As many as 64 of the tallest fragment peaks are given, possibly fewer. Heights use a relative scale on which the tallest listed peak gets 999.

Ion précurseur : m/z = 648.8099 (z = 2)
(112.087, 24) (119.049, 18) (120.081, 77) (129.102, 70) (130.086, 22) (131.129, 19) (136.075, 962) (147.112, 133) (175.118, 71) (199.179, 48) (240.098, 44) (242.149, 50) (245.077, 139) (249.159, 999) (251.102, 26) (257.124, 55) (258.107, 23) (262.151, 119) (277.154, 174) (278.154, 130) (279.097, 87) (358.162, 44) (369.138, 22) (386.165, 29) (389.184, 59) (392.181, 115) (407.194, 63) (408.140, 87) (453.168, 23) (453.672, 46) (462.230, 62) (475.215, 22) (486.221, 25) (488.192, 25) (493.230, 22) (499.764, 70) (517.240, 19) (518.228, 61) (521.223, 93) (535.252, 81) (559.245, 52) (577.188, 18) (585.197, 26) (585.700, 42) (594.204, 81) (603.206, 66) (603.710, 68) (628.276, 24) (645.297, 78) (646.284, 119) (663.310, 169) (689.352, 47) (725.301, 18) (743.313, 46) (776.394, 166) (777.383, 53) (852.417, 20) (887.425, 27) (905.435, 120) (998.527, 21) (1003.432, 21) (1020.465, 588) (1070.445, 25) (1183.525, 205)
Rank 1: IYDEIQQEMK - 0.99
Modifications: none
Formula: C56H89N13O20S
Calculated monoisotopic mass: 1295.6068 Da
Precursor error: -1.2 ppm
Matched intensity: 80%
Cleavages seen: 9 of 9
Assigned peaks:
129.102	y1-H2O
130.086	y1-NH3
136.075	immonium Y
147.112	y1
240.098	int QE-H2O
242.149	int IQ
245.077	int DE
249.159	a2
251.102	int YD-CO
257.124	int QQ
258.107	int QE
277.154	b2
278.154	y2
279.097	int YD
358.162	int DEI
386.165	int QQE
389.184	y3-H2O
392.181	b3
407.194	y3
408.140	int YDE
486.221	int DEIQ
493.230	a4
517.240	y4-H2O
518.228	y4-NH3
521.223	b4
535.252	y4
645.297	y5-H2O
646.284	y5-NH3
663.310	y5
776.394	y6
887.425	y7-H2O
905.435	y7
1003.432	y8-NH3
1020.465	y8
1183.525	y9

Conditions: The material is from Homo sapiens. Recorded for this sample: strain: K562; treatment: none (nuclear proteome); extract: nuclear extract, FASP digest; method: label-free, SAX fractionation; fraction: SAX pH 4. Fragmented using HCD.